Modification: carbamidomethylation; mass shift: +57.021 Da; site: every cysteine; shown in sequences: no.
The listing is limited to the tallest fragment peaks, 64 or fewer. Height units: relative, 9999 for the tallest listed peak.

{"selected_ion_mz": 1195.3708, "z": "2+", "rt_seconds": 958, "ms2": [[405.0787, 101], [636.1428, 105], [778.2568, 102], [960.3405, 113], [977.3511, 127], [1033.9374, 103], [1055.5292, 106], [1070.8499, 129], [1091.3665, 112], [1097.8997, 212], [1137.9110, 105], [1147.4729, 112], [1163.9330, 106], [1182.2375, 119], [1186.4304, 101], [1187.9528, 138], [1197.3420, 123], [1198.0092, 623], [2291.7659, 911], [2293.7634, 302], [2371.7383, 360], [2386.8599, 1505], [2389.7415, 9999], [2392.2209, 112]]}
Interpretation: EEGEDSMAQEEKEET(+79.97)GDDS(+79.97)D
Posterior probability: 60%
Close rivals: -
Neutral mass: 2388.727 Da
Peak annotations: b7 (778.2568), b9-NH3 (960.3405), b9 (977.3511), prec (2389.7415)

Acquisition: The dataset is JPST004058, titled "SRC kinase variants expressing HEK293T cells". Taxon: Homo sapiens. Recorded for this sample: strain: HEK293T; material: cell lysate; extract: TiO2 phosphopeptide enrichment. Proteolysis: trypsin.